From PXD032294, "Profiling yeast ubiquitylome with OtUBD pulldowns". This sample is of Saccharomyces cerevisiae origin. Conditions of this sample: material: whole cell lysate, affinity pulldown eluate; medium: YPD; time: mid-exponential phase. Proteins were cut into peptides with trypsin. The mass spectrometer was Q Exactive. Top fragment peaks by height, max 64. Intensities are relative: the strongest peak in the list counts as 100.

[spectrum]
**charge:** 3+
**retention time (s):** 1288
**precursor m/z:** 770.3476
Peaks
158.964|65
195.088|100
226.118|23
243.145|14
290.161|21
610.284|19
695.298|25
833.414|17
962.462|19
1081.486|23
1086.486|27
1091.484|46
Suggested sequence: HGLEEEKEEHEENNSENKK - good
Modified residues: none
Theoretical neutral mass: 2308.0204 Da
Share of listed intensity explained: 73%
Bonds covered: 7 of 18
From protein: ATP-dependent RNA helicase DOB1 (MTR4, P47047)
Protein positions: 43-61
Observed mass: 2308.021 Da
Order not shown by the fragments: L3-E6, K7-E9, N13-K19
Ion assignments: 195.09 -> b2; 243.15 -> int NK; 290.16 -> b3-H2O; 695.30 -> b6; 833.41 -> y7; 962.46 -> y8; 1081.49 -> b9; 1086.49 -> y18^2; 1091.48 -> y9